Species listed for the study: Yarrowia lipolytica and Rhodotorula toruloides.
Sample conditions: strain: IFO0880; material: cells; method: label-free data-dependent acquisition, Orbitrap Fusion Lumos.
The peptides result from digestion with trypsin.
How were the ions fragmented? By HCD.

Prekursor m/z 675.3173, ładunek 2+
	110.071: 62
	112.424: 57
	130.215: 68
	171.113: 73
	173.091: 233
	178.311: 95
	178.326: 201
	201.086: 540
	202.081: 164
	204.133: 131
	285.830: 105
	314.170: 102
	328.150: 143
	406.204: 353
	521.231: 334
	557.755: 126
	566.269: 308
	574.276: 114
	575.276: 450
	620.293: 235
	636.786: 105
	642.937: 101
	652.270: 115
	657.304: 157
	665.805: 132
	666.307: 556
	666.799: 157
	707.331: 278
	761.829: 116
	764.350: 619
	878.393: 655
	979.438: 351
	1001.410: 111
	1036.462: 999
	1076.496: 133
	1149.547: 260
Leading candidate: AELGTNGSVDGSSR (prob. 0.99)
Mass error: -1.4 ppm; Explained intensity: 74%; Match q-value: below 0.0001
Matched peaks: 171.113 is int LG, 173.091 is a2, 201.086 is b2, 314.170 is b3, 406.204 is y4, 521.231 is y5, 566.269 is y12-18(2+), 575.276 is y12(2+), 620.293 is y6, 666.307 is precursor-18(2+), 666.799 is precursor-17(2+), 707.331 is y7, 764.350 is y8, 878.393 is y9, 979.438 is y10, 1036.462 is y11, 1149.547 is y12